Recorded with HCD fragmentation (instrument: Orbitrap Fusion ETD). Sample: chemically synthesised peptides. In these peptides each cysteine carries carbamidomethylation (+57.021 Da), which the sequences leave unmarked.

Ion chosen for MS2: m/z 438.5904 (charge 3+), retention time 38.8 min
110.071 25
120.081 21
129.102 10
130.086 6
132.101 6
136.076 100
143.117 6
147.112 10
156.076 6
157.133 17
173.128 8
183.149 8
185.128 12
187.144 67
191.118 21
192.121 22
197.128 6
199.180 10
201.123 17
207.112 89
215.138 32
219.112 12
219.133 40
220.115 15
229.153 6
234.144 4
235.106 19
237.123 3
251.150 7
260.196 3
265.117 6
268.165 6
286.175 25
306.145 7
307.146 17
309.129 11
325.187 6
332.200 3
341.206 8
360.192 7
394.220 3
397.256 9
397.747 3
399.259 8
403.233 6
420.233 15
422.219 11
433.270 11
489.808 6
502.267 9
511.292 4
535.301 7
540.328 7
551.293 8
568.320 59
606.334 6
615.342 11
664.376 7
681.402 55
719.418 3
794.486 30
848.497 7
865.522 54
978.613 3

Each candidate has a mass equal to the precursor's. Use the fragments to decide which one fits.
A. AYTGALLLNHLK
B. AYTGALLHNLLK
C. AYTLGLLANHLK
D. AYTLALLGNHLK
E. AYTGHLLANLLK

Candidate D: AYTLALLGNHLK. Matched b and y ions per candidate: 8 for A, 7 for B, 10 for C, 15 for D and 7 for E.

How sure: very high
Ion assignments: 110.071 (imm(H)), 129.102 (y1-H2O+), 130.086 (y1-NH3+), 136.076 (imm(Y)), 147.112 (y1+), 157.133 (LA-CO internal), 185.128 (LA internal), 187.144 (TL-CO internal), 197.128 (TL-H2O internal), 207.112 (a2+), 215.138 (TL internal), 235.106 (b2+), 237.123 (YT-CO internal), 251.150 (HL internal), 260.196 (y2+), 265.117 (YT internal), 268.165 (TLA-H2O internal), 286.175 (TLA internal), 309.129 (GNH internal), 341.206 (y6++), 397.256 (y3+), 397.747 (y7++), 399.259 (TLAL internal), 422.219 (LGNH internal), 433.270 (y8++), 489.808 (y9++), 502.267 (b5-H2O+), 511.292 (y4+), 540.328 (y10++), 551.293 (y5-NH3+), 568.320 (y5+), 615.342 (b6-H2O+), 664.376 (y6-NH3+), 681.402 (y6+), 794.486 (y7+), 848.497 (y8-NH3+), 865.522 (y8+), 978.613 (y9+)